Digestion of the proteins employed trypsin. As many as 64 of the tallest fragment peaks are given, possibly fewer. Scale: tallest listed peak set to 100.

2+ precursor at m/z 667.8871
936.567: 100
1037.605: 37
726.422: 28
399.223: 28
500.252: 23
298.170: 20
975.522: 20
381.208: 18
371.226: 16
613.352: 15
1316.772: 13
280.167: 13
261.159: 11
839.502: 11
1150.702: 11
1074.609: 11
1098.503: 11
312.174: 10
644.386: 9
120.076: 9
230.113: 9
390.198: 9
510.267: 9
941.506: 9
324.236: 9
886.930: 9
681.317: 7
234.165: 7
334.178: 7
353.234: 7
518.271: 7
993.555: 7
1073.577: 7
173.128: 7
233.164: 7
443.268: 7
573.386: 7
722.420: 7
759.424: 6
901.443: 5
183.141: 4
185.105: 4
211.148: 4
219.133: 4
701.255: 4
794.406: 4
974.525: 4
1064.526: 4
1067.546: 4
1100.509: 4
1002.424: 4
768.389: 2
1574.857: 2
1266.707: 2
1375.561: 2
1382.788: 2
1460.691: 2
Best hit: SPLTPILLGNPGR
Match probability: 99%
Modifications: none | Molecular formula: C60H103N17O17 | Cleavages seen: 7 of 12 | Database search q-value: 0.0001 | Precursor neutral mass: 1333.760 Da
What each peak is: {"280.167": "b3-H2O", "298.170": "b3", "312.174": "y3-NH3", "371.226": "a4", "381.208": "b4-H2O", "399.223": "b4", "500.252": "y5", "613.352": "y6", "722.420": "b7", "726.422": "y7", "839.502": "y8", "936.567": "y9", "1037.605": "y10", "1150.702": "y11"}